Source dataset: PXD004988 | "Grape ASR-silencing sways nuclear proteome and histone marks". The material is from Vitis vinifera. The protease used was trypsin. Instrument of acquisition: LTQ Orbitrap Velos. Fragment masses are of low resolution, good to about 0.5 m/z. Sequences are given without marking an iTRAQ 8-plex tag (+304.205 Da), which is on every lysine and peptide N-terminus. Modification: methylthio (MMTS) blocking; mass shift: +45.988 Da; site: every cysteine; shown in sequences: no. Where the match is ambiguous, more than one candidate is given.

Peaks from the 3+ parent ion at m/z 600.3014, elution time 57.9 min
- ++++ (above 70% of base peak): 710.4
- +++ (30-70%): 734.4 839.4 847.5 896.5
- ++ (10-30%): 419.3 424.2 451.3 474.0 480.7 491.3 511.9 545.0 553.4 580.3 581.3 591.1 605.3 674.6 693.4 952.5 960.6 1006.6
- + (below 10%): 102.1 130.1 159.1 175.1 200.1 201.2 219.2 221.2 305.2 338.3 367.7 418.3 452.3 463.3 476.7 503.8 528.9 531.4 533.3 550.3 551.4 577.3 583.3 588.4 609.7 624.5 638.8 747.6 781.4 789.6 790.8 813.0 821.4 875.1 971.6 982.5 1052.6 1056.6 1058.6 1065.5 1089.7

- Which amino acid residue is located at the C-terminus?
  That is arginine (R).

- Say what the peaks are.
  159.1  immonium W
175.1  y1
338.3  y2
419.3  b1
452.3  y3
476.7  y7++
480.7  b5++
533.3  y8++
577.3  a2
581.3  y4
588.4  b2-NH3
605.3  b2
674.6  b8++
710.4  y5
734.4  b3
813.0  b10++
821.4  y6-H2O
839.4  y6
847.5  b4
952.5  y7
960.6  b5
1065.5  y8
1089.7  b6

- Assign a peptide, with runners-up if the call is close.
  NWELIEEENYR [99%]